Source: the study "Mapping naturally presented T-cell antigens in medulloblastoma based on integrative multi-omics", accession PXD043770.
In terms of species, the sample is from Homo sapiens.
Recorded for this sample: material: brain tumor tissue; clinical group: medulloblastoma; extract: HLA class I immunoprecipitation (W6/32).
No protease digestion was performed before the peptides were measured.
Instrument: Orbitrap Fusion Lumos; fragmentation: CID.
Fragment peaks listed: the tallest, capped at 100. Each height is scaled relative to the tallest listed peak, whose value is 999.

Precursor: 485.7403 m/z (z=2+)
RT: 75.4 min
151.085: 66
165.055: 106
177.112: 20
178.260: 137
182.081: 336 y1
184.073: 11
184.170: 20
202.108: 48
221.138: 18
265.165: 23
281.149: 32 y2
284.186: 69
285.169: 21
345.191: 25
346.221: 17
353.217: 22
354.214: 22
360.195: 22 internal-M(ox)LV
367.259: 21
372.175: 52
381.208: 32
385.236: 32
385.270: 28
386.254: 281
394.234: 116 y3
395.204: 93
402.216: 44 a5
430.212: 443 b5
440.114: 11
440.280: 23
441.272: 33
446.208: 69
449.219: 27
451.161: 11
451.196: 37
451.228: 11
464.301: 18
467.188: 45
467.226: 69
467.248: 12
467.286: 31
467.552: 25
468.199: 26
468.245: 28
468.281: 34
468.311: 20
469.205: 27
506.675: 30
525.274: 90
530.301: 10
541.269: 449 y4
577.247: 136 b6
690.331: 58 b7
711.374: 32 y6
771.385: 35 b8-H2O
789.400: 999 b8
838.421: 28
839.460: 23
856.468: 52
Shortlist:
1. GAMGIM(ox)LVY (leaning, 65%)
2. GAM(ox)GIMLVY (doubtful, 30%)